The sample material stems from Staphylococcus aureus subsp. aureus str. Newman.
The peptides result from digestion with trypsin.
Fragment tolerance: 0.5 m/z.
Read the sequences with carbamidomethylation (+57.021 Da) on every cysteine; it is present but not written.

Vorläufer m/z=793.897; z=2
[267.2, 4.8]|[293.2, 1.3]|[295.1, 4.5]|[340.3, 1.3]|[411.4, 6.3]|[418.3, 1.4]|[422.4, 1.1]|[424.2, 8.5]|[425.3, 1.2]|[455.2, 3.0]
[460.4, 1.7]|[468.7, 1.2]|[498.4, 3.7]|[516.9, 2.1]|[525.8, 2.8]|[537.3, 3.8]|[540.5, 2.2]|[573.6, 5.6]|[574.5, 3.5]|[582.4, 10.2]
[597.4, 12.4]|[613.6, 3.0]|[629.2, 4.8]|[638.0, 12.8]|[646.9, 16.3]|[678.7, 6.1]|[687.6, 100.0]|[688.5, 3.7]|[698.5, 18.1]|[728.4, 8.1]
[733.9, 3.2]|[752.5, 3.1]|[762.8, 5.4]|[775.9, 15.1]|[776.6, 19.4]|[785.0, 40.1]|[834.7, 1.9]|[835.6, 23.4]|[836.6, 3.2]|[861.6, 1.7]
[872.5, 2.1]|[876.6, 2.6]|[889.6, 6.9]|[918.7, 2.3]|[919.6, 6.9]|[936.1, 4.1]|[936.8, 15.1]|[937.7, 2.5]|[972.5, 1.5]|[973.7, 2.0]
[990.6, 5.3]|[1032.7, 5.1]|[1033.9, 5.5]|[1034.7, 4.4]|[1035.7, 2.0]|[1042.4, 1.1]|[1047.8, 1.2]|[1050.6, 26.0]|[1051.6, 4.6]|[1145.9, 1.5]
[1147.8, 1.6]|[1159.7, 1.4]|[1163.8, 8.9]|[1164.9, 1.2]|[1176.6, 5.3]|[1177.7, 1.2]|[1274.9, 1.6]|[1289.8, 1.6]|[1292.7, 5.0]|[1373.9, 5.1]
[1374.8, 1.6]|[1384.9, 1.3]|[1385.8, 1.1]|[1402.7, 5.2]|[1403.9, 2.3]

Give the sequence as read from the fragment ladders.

Precursor neutral mass is 1585.779 Da (m/z 793.897, charge state 2+).

y ladder as read from the C-terminus, with water plus a proton (19.018) as the base:
y ion 411.4: +392.4 = an unassigned stretch
y ion 540.5: +129.1 = E
y ion 597.4: +56.9 = G
y ion 698.5: +101.1 = T
y ion 835.6: +137.1 = H
y ion 936.8: +101.2 = T
y ion 1050.6: +113.8 = N
y ion 1163.8: +113.2 = L/I
y ion 1292.7: +128.9 = E
Difference between MH+ and the last y ion: 294.1 = a gap that could be F + F, or F + M(+15.99), or M + Y, or M(+15.99) + M(+15.99)

The b ladder begins at 1.007 (a proton) and is read from the N-terminus:
b2 295.1: +294.1 = a gap that could be F + F, or F + M(+15.99), or M + Y, or M(+15.99) + M(+15.99)
b3 424.2: +129.1 = E
b4 537.3: +113.1 = L/I
b6 752.5: +215.2 = a gap that could be K/Q + S, or N + T
b7 889.6: +137.1 = H
b8 990.6: +101.0 = T
b ion 1176.6: +186.0 = a gap that could be W, or A + D, or E + G, or S + V
b ion 1402.7: +226.1 = a gap that could be E + P, or L/I + L/I
Step from the final b ion to the whole peptide (MH+ - H2O): 166.1 = an unassigned stretch

These singly charged ions give only part of the sequence: {294.1}ELNTHTGE{226.1}{166.1}. L is written for L/I.

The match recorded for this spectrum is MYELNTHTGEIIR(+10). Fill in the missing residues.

The gap of 294.1 is MY, calculated 294.104.
The gap of 226.1 is II, calculated 226.168.
The gap of 166.1 is R(+10), calculated 166.109.
Calculated mass 1585.780 Da; observed 1585.779 Da.

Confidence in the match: very strong
Annotated peaks:
| m/z | ion |
|---|---|
| 267.2 | a2 |
| 295.1 | b2 |
| 411.4 | y3 |
| 424.2 | b3 |
| 425.3 | b3 isotope |
| 537.3 | b4 |
| 540.5 | y4 |
| 582.4 | y10^2+ |
| 597.4 | y5 |
| 638.0 | y11-H2O^2+ |
| 646.9 | y11^2+ |
| 698.5 | y6 |
| 728.4 | y12^2+ |
| 752.5 | b6 |
| 785.0 | precursor-H2O^2+ |
| 835.6 | y7 |
| 836.6 | y7 isotope |
| 872.5 | b7-NH3 |
| 889.6 | b7 |
| 918.7 | y8-H2O |
| 919.6 | y8-NH3 |
| 936.8 | y8 |
| 937.7 | y8 isotope |
| 972.5 | b8-H2O |
| 990.6 | b8 |
| 1032.7 | y9-H2O |
| 1050.6 | y9 |
| 1051.6 | y9 isotope |
| 1163.8 | y10 |
| 1164.9 | y10 isotope |
| 1176.6 | b10 |
| 1177.7 | b10 isotope |
| 1292.7 | y11 |
| 1402.7 | b12 |
| 1403.9 | b12 isotope |